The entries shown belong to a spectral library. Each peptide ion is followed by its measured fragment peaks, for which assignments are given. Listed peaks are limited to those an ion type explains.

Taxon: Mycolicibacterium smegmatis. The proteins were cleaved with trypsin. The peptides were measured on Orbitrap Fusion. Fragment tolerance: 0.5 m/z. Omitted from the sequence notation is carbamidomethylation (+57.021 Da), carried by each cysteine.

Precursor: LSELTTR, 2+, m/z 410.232
* (157.12 4) [y1-H2O]
* (158.05 9) [y1-NH3]
* (173.19 30) [a2]
* (175.08 36) [y1]
* (183.08 10) [b2-H2O]
* (201.11 15) [b2]
* (259.15 16) [y2-NH3]
* (276.16 9) [y2]
* (312.16 8) [b3-H2O]
* (330.25 7) [b3]
* (360.19 12) [y3-NH3]
* (377.20 31) [y3]
* (378.22 3) [y3 iso1]
* (472.31 4) [y4-H2O]
* (473.29 4) [y4-NH3]
* (490.28 53) [y4]
* (491.33 9) [y4 iso1]
* (601.37 9) [y5-H2O]
* (619.37 52) [y5]
* (620.35 14) [y5 iso1]
* (688.38 13) [y6-H2O]
* (706.43 100) [y6]
* (707.36 26) [y6 iso1]
Estimated probability: 0.99

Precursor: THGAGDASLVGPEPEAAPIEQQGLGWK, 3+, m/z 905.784
* (129.08 31) [y1-H2O]
* (147.21 10) [y1]
* (159.02 9) [Imm-W]
* (239.06 13) [b2]
* (367.21 14) [b4]
* (390.29 13) [y3]
* (560.27 28) [y5]
* (578.59 52) [y10++]
* (610.34 18) [b7]
* (670.35 13) [y6-H2O]
* (688.49 13) [y6]
* (697.40 17) [b8]
* (792.40 29) [b9-H2O]
* (793.54 14) [b9-H2O iso1]
* (810.40 35) [b9]
* (811.33 17) [b9 iso1]
* (816.55 17) [y7]
* (881.47 11) [a10]
* (909.50 60) [b10]
* (910.58 35) [b10 iso1]
* (945.54 20) [y8]
* (966.47 27) [b11]
* (967.34 11) [b11 iso1]
* (1058.42 7) [y9]
* (1155.61 100) [y10]
* (1156.61 61) [y10 iso1]
* (1192.57 16) [b13]
* (1226.77 13) [y11]
* (1227.74 11) [y11 iso1]
* (1297.84 8) [y12]
Estimated probability: 0.99

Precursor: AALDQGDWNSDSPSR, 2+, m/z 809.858
* (143.06 31) [b2]
* (157.08 28) [y1-H2O]
* (175.10 27) [y1]
* (244.11 40) [y2-H2O]
* (256.24 28) [b3]
* (353.17 24) [b4-H2O]
* (359.14 42) [y3]
* (428.23 23) [y4-H2O]
* (446.22 100) [y4]
* (561.29 15) [y5]
* (648.17 60) [y6]
* (762.36 53) [y7]
* (948.40 44) [y8]
* (1063.35 22) [y9]
* (1120.47 76) [y10]
* (1121.50 26) [y10 iso1]
* (1248.63 42) [y11]
Estimated probability: 0.99